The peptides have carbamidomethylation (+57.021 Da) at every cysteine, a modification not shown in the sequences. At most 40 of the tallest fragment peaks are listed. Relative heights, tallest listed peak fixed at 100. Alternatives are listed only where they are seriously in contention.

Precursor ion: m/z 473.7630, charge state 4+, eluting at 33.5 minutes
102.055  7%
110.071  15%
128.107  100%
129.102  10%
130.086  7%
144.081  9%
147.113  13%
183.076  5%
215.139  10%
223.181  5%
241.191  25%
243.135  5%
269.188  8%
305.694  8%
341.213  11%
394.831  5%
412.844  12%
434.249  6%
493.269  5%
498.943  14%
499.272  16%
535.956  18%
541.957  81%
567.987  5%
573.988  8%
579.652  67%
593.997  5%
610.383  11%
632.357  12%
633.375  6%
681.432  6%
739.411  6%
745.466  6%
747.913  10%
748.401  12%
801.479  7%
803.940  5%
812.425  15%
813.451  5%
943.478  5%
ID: (+42.01)-LLETERQLGEAHGRLK, 99%
Chemical formula: C81H138N26O26
Monoisotopic mass: 1891.0276 Da
Organism: Homo sapiens
Order not shown by the fragments: E5-L8, G9-E10, H12-L15
Annotation: 147.113 (y1), 610.383 (y5), 305.694 (y5++), 341.213 (y6++), 434.249 (y8++), 747.913 (y13++), 498.943 (y13+++), 812.425 (y14++), 541.957 (y14+++), 579.652 (y15+++), 269.188 (b2), 499.272 (b4), 129.102 (y1-H2O), 130.086 (y1-NH3), 739.411 (y13-NH3++), 128.107 (a1), 241.191 (a2), 215.139 (int. LE-CO), 243.135 (int. LE), 102.055 (imm. E), 110.071 (imm. H)

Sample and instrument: The material is from Homo sapiens. Digestion enzyme: trypsin. Precursor fragmentation: HCD.